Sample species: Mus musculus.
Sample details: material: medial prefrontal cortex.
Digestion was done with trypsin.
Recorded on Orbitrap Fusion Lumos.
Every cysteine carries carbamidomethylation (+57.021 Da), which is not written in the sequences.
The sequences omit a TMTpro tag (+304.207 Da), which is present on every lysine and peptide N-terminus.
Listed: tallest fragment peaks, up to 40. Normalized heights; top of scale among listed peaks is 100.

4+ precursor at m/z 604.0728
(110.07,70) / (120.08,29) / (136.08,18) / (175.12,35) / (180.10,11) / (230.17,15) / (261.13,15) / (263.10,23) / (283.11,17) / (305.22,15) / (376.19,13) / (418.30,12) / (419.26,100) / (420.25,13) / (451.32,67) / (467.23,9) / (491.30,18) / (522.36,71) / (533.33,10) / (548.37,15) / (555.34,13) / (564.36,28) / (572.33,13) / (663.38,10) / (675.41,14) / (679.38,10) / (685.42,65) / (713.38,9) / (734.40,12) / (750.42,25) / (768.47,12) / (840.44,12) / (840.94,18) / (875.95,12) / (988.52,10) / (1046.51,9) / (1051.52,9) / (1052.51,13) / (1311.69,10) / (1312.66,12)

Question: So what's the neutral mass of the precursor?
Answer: From (m/z − 1.00728) × 4 we get 2412.262 Da.

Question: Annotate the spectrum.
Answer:
mz,ion
175.12,y1+ +R
564.36,y4+ +YLL
679.38,y5+ +D
750.42,y6+ +A
988.52,y8+ +TH
1311.69,y11+ +PPE
734.40,y12++ +R
840.44,y14++ +PD
875.95,y15++ +A
419.26,b1+ +N
663.38,b3+ +PF
713.38,b10++
110.07,H immonium
120.08,F immonium
136.08,Y immonium
305.22,tag ion
840.94,y14++ 13C

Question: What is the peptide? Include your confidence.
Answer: NPFAPDRPPETHADYLLR
Est. probability: 99%

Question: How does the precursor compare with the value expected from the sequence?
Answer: Calculation gives m/z 604.0700, hence an error of +4.6 ppm.

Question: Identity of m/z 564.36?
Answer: The m/z 564.36 peak is y4+, meaning the last 4 residues (YLLR), charge 1+.